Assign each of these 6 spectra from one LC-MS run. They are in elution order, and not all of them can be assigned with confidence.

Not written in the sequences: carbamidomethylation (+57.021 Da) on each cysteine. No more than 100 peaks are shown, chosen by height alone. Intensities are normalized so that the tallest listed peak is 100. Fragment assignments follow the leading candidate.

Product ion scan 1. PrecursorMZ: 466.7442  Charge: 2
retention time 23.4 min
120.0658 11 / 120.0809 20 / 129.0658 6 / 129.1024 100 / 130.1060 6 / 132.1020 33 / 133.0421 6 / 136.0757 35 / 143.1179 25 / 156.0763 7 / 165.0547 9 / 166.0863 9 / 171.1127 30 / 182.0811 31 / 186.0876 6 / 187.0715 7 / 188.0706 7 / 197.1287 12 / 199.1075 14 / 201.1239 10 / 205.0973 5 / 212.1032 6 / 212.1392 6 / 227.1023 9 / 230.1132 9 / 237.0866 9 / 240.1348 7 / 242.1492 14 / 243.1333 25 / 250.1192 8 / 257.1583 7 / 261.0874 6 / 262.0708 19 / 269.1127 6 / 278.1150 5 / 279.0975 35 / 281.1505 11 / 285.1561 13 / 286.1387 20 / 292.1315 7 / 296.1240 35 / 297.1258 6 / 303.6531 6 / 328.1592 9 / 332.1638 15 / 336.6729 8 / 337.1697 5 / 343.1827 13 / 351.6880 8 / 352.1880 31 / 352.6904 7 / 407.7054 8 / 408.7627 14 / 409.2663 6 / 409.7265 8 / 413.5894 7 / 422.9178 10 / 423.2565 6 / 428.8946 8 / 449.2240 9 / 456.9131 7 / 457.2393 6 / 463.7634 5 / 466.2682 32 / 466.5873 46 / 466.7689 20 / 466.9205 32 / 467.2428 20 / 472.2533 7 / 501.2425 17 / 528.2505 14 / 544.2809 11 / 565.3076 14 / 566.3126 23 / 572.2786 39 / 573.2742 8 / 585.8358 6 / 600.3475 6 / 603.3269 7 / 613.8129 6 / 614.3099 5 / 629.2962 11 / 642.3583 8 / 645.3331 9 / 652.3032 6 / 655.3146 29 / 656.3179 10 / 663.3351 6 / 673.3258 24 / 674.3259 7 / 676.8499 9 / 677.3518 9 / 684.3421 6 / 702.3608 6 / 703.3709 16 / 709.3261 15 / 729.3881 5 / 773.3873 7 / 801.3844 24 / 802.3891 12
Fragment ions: none made
Ranking: none found
Measured neutral mass: 931.474 Da

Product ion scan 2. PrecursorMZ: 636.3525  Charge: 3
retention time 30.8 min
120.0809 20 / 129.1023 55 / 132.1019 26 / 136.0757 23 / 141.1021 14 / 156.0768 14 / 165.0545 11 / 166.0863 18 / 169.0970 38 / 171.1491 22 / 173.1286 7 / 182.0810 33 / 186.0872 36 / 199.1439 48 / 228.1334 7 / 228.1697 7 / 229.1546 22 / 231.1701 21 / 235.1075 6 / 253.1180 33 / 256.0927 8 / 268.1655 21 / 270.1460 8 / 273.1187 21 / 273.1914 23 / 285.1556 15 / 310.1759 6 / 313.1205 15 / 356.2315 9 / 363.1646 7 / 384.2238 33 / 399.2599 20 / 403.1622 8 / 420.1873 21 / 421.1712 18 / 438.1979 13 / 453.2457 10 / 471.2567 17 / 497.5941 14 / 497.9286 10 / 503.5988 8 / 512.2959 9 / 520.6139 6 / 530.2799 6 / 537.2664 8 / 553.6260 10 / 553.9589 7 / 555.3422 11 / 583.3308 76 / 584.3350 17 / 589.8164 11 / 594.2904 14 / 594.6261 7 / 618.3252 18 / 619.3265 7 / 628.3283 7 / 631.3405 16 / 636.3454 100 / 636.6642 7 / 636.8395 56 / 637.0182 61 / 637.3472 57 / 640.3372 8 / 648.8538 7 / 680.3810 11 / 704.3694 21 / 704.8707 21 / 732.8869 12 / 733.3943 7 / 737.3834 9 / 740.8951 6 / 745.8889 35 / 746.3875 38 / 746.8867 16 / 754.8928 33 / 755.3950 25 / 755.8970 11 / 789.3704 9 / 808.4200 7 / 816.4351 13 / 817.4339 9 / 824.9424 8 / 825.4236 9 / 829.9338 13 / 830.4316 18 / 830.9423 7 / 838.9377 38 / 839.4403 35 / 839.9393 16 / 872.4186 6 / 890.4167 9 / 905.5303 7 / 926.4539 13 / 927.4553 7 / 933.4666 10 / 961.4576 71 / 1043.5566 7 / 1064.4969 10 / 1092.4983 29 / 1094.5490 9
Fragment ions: 132.1019 (y(1) +L), 231.1701 (y(2) +V), 399.2599 (y(4) +PA), 512.2959 (b(4)), 583.3308 (b(5) +A), 680.3810 (b(6) +P), 905.5303 (b(8) +PK), 589.8164 (b(11)^2+ +GTD), 640.3372 (b(12)^2+ +T), 704.3694 (b(13)^2+ +Q), 754.8928 (b(14)^2+ +T), 838.9377 (b(16)^2+ +PA), 631.3405 (b(12)-H2O^2+), 745.8889 (b(14)-H2O^2+), 746.3875 (b(14)-NH3^2+), 829.9338 (b(16)-H2O^2+), 830.4316 (b(16)-NH3^2+), 636.3454 (precursor^3+), 268.1655 (int. PAV), 270.1460 (int. TPA), 384.2238 (int. PKGT), 584.3350 (b(5) isotope), 704.8707 (b(13)^2+ isotope), 746.8867 (b(14)-NH3^2+ isotope), 755.3950 (b(14)^2+ isotope), 755.8970 (b(14)^2+ 2nd isotope), 839.4403 (b(16)^2+ isotope), 839.9393 (b(16)^2+ 2nd isotope)
Ranking:
  LRQNAPPKGTDTQTPAVL: secure, 99%
Formula: C82H139N25O27 | Calculated monoisotopic mass: 1906.0272 Da | Share of listed intensity explained: 37% | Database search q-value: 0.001 | Measured neutral mass: 1906.036 Da

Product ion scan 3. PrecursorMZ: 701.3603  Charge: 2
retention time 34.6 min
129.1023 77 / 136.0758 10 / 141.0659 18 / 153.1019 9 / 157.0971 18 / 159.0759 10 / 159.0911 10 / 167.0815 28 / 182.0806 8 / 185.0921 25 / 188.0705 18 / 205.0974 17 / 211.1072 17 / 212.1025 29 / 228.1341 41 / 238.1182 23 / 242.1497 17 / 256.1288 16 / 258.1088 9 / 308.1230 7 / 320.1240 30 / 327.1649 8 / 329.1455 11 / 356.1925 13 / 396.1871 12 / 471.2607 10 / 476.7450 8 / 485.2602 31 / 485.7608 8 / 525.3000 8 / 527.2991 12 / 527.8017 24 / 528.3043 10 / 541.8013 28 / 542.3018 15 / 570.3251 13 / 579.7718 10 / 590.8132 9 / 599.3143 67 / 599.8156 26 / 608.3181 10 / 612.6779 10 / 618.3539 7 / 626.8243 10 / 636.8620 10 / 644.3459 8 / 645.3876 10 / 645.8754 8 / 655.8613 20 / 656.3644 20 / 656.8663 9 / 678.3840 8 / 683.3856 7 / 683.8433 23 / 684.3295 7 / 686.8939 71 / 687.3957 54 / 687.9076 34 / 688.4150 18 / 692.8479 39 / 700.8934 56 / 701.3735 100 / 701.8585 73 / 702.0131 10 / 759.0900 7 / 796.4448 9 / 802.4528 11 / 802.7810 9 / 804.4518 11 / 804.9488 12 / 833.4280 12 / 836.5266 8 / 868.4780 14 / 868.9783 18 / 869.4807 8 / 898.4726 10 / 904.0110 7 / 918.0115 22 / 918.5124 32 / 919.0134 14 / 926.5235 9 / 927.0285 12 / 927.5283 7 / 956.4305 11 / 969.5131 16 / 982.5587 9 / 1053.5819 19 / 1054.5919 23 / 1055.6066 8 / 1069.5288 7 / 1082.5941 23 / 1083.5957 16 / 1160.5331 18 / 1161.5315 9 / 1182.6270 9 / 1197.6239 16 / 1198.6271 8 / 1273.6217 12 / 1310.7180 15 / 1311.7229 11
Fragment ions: 205.0974 (y(1) +W), 320.1240 (y(2) +D), 1160.5331 (y(9)), 1273.6217 (y(10) +I), 898.4726 (b(7)), 969.5131 (b(8) +A), 485.2602 (b(8)^2+), 1082.5941 (b(9) +I), 541.8013 (b(9)^2+), 1197.6239 (b(10) +D), 599.3143 (b(10)^2+), 476.7450 (b(8)-NH3^2+), 692.8479 (precursor-NH3^2+), 329.1455 (int. QEA), 159.0911 (imm W), 485.7608 (b(8)^2+ isotope), 542.3018 (b(9)^2+ isotope), 599.8156 (b(10)^2+ isotope), 1083.5957 (b(9) isotope), 1161.5315 (y(9) isotope), 1198.6271 (b(10) isotope)
Ranking:
  KIQDRQEAIDW: secure, 98%
Formula: C61H96N18O20 | Calculated monoisotopic mass: 1400.7048 Da | Share of listed intensity explained: 23% | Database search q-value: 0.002 | Measured neutral mass: 1400.706 Da

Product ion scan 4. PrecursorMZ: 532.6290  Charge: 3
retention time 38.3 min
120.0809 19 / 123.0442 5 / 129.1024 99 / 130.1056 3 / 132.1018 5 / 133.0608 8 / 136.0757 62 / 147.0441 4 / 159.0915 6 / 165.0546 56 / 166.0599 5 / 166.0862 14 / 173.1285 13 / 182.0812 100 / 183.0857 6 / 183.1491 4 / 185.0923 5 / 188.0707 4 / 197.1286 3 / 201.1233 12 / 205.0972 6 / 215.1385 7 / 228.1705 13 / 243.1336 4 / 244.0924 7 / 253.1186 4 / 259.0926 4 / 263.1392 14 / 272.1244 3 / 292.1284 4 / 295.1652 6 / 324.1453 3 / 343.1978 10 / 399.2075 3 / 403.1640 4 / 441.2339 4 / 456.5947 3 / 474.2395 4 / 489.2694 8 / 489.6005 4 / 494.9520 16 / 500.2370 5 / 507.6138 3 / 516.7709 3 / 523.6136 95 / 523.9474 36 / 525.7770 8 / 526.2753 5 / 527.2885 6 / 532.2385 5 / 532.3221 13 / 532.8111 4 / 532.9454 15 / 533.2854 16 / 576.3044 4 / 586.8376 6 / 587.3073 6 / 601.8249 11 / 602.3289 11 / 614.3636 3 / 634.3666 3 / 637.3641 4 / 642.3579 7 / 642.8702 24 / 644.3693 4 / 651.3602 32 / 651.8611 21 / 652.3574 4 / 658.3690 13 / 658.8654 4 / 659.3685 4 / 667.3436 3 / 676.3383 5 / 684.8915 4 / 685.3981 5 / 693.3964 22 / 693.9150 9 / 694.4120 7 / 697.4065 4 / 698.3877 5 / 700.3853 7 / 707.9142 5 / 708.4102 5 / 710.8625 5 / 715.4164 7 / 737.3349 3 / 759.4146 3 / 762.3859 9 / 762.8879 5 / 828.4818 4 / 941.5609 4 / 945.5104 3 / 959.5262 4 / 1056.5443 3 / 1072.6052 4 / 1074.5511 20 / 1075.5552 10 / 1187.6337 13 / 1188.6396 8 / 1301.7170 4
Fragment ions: 182.0812 (y(1) +Y), 295.1652 (y(2) +I), 441.2339 (y(7)^2+), 228.1705 (b(2) +VK), 343.1978 (b(3) +D), 474.2395 (b(4) +M), 602.3289 (b(5) +K), 715.4164 (b(6) +I), 586.8376 (b(10)^2+), 1301.7170 (b(11) +E), 651.3602 (b(11)^2+), 676.3383 (y(11)-NH3^2+), 697.4065 (b(6)-H2O), 698.3877 (b(6)-NH3), 642.3579 (b(11)-H2O^2+), 136.0757 (imm Y), 183.0857 (y(1) isotope), 651.8611 (b(11)^2+ isotope), 652.3574 (b(11)^2+ 2nd isotope)
Ranking:
  VKDMKIKSLEEIY: secure, 98%
Formula: C72H122N16O22S | Calculated monoisotopic mass: 1594.8640 Da | Share of listed intensity explained: 28% | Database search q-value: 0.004 | Measured neutral mass: 1594.865 Da

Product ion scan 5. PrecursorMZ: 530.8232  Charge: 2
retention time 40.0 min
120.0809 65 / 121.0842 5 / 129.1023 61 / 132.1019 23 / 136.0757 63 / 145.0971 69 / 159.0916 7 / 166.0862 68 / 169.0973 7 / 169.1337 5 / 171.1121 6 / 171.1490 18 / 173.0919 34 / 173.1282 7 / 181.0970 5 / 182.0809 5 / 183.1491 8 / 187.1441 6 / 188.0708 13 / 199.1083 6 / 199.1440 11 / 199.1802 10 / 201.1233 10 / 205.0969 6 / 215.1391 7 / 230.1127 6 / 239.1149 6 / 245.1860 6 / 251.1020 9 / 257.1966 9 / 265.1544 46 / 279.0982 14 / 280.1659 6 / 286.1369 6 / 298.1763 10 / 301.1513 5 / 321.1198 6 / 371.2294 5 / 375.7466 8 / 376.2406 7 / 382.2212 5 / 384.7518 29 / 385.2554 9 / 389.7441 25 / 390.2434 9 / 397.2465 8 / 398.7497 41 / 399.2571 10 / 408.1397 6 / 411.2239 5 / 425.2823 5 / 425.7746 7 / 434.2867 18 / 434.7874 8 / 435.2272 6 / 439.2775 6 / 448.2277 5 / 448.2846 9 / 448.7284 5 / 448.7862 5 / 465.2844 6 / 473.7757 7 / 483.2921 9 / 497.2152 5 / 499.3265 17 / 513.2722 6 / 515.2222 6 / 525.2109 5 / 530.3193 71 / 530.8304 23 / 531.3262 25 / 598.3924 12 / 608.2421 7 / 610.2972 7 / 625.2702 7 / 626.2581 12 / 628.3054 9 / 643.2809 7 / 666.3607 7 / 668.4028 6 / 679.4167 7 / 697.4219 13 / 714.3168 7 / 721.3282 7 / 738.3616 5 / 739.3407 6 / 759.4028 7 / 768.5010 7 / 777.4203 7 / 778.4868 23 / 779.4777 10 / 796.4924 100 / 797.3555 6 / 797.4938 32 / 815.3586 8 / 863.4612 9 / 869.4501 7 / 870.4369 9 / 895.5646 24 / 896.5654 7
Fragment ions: 166.0862 (y(1) +F), 265.1544 (y(2) +V), 257.1966 (b(2) +KK), 499.3265 (b(4) +EL), 697.4219 (b(6) +PT), 796.4924 (b(7) +V), 398.7497 (b(7)^2+), 895.5646 (b(8) +V), 448.2846 (b(8)^2+), 679.4167 (b(6)-H2O), 778.4868 (b(7)-H2O), 389.7441 (b(7)-H2O^2+), 439.2775 (b(8)-H2O^2+), 768.5010 (a(7)), 280.1659 (int. PTV-H2O), 298.1763 (int. PTV), 371.2294 (int. KEL), 397.2465 (int. PTVV), 120.0809 (imm F), 121.0842 (imm F isotope), 390.2434 (b(7)-H2O^2+ isotope), 448.7862 (b(8)^2+ isotope), 797.4938 (b(7) isotope), 896.5654 (b(8) isotope)
Ranking:
  KKELPTVVF: probable, 90%
Formula: C51H85N11O13 | Calculated monoisotopic mass: 1059.6328 Da | Share of listed intensity explained: 38% | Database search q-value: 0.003 | Measured neutral mass: 1059.632 Da
Likely also present: TAQFEHTIL/2 at m/z 530.28, with 132.1019 (y(1)), 173.0919 (b(2)), 245.1860 (y(2)), 301.1513 (b(3)), 483.2921 (y(4)), 714.3168 (b(6)), 759.4028 (y(6))

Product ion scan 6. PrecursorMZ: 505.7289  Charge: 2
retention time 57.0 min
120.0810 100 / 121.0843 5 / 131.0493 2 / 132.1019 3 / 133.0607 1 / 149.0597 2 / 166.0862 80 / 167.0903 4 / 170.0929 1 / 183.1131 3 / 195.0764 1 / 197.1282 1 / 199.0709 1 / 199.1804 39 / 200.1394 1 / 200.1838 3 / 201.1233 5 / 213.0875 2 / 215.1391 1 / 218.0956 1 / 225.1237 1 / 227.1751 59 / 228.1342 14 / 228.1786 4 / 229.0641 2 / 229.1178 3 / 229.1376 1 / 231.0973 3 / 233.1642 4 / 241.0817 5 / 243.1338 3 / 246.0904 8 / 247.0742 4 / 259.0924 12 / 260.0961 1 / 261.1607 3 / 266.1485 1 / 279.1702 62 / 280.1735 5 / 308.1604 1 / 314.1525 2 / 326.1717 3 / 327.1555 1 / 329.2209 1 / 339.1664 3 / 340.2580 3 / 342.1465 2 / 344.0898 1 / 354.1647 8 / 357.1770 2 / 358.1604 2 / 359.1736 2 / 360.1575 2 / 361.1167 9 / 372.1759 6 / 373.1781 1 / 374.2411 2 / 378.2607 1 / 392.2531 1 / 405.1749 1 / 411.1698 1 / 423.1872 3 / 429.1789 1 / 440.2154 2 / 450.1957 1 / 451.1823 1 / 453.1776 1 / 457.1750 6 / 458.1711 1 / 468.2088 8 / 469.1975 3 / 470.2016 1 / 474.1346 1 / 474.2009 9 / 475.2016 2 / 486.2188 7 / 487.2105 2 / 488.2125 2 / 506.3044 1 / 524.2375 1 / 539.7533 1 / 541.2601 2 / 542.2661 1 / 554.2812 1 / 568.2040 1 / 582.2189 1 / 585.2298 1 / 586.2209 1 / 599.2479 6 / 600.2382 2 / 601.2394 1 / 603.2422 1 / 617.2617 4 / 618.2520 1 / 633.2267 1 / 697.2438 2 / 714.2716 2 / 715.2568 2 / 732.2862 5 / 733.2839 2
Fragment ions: 166.0862 (y(1) +F), 279.1702 (y(2) +L), 259.0924 (b(2) +EE), 372.1759 (b(3) +L), 486.2188 (b(4) +N), 617.2617 (b(5) +M), 732.2862 (b(6) +D), 261.1607 (y(2)-H2O), 241.0817 (b(2)-H2O), 354.1647 (b(3)-H2O), 468.2088 (b(4)-H2O), 469.1975 (b(4)-NH3), 599.2479 (b(5)-H2O), 600.2382 (b(5)-NH3), 714.2716 (b(6)-H2O), 715.2568 (b(6)-NH3), 231.0973 (a(2)), 200.1394 (int. LN-CO), 201.1233 (int. DL-CO), 215.1391 (int. EL-CO), 218.0956 (int. NM-CO), 225.1237 (int. EL-H2O), 228.1342 (int. LN), 229.1178 (int. DL), 243.1338 (int. EL), 246.0904 (int. NM), 247.0742 (int. MD), 339.1664 (int. ELN-H2O), 357.1770 (int. ELN), 359.1736 (int. LNM), 360.1575 (int. MDL), 361.1167 (int. NMD), 474.2009 (int. LNMD), 120.0810 (imm F), 121.0843 (imm F isotope), 167.0903 (y(1) isotope), 260.0961 (b(2) isotope), 280.1735 (y(2) isotope), 373.1781 (b(3) isotope), 470.2016 (b(4)-NH3 isotope), 475.2016 (int. LNMD isotope), 601.2394 (b(5)-NH3 isotope), 733.2839 (b(6) isotope)
Ranking:
  EELNMDLF: probable, 95%
Formula: C44H67N9O16S | Calculated monoisotopic mass: 1009.4426 Da | Share of listed intensity explained: 68% | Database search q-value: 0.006 | Measured neutral mass: 1009.443 Da

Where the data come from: Species of origin: Homo sapiens. The study asks whether arginines in the RG-rich regions of the human RNA-binding protein PRRC2B are methylated. HA-tagged PRRC2B was immunoprecipitated from transfected HEK 293T cells, digested with chymotrypsin and analysed by LC-MS/MS to map methylated arginines. Recorded for this sample: strain: HEK 293T; extract: chymotrypsin digest. The peptides result from digestion with chymotrypsin. Which instrument and fragmentation? Q Exactive and HCD.